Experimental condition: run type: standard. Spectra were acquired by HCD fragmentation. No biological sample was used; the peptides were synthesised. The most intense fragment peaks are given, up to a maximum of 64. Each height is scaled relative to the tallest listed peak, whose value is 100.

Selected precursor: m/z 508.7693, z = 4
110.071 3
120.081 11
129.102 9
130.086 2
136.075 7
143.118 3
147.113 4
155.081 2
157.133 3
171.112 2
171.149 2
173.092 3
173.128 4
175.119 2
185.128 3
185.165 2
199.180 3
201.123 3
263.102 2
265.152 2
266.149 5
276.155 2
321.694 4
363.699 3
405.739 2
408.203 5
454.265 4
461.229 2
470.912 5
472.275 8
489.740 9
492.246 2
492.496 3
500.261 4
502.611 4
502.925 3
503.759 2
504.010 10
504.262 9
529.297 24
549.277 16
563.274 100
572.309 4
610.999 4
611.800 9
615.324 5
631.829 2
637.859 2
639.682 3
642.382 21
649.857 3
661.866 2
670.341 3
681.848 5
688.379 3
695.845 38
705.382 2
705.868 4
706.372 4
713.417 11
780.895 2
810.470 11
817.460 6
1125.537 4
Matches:
1) RELQQHEGFPPALGPVEK, probability 99%
Precursor error: -2.8 ppm
Precursor neutral mass: 2031.048 Da
Order taken from the database: R1-E7, P15-V16
Peak annotations: 563.27 is b9++ | 695.85 is b12++ | 529.30 is y5 | 642.38 is y6 | 713.42 is y7 | 120.08 is F immonium | 810.47 is y8 | 611.80 is b10++ | 489.74 is b8++ | 129.10 is y1-H2O | 504.26 is precursor-H2O++++ | 472.28 is y4 | 266.15 is PPA internal | 408.20 is b10+++ | 147.11 is y1 | 321.69 is y6++ | 454.27 is y9++ | 1125.54 is b9 | 157.13 is AL-CO internal | 110.07 is H immonium | 185.13 is AL internal | 143.12 is LG-CO internal | 171.11 is LG internal | 265.15 is y5++ | 276.16 is y2 | 155.08 is GP internal | 461.23 is b7++ | 405.74 is y8++ | 780.90 is b14++ | 130.09 is y1-NH3